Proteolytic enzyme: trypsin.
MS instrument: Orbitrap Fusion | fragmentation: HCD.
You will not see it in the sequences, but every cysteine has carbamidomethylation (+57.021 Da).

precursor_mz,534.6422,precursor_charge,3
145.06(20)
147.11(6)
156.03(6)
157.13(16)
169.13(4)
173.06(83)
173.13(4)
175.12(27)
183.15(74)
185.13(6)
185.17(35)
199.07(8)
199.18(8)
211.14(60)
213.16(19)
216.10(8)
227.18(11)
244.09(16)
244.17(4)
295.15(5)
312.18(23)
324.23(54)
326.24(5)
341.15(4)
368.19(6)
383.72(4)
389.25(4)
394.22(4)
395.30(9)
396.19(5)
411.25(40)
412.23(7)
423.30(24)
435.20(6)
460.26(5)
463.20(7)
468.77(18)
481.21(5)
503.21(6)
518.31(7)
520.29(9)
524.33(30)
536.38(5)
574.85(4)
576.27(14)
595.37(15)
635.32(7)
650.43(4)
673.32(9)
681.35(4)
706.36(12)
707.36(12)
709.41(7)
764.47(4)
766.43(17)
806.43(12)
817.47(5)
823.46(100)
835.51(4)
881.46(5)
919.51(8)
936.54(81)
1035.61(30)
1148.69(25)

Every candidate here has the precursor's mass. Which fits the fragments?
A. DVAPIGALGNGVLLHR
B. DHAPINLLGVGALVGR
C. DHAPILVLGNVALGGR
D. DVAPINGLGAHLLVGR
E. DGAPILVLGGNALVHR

Candidate E.

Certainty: secure
Peak assignments:
175.12,y(1)
312.18,y(2)
411.25,y(3)
524.33,y(4)
595.37,y(5)
709.41,y(6)
766.43,y(7)
383.72,y(7) 2+
823.46,y(8)
412.23,y(8) 2+
936.54,y(9)
468.77,y(9) 2+
1035.61,y(10)
518.31,y(10) 2+
1148.69,y(11)
574.85,y(11) 2+
173.06,b(2)
244.09,b(3)
341.15,b(4)
295.15,y(2)-NH3
394.22,y(3)-NH3
806.43,y(8)-NH3
919.51,y(9)-NH3
460.26,y(9)-NH3 2+
145.06,a(2)
216.10,a(3)
157.13,int AL-CO
183.15,int PI-CO
185.13,int AL
185.17,int LV-CO
199.18,int IL-CO
211.14,int PI
213.16,int LV
227.18,int IL
324.23,int PIL
326.24,int ILV
423.30,int PILV
536.38,int PILVL